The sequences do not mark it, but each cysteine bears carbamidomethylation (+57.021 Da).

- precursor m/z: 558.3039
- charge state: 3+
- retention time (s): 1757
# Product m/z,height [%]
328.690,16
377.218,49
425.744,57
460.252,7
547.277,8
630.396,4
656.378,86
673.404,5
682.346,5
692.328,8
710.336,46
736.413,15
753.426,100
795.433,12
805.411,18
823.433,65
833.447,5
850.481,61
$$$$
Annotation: y6++ at 328.690, y7++ at 377.218, y8++ at 425.744, y4 at 460.252, b5 at 547.277, y6 at 656.378, a6 at 682.346, b6-H2O at 692.328, b6 at 710.336, y7-NH3 at 736.413, y7 at 753.426, b7-H2O at 805.411, b7 at 823.433, y8-NH3 at 833.447, y8 at 850.481
Ranking:
1) KTTESYLPPPVEGVR: 90%
Modifications: none
Elemental formula: C75H121N19O24
Precursor mass error: +4.0 ppm
Share of listed intensity explained: 96%
Cleavages seen: 6 of 14

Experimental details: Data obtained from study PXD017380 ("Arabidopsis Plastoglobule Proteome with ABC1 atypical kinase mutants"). Derived from Arabidopsis thaliana. Sample conditions: strain: Col-0; time: 2.5 weeks growth; medium: soil, 16 hour photoperiod. Protein cleavage by trypsin. MS used: Q Exactive.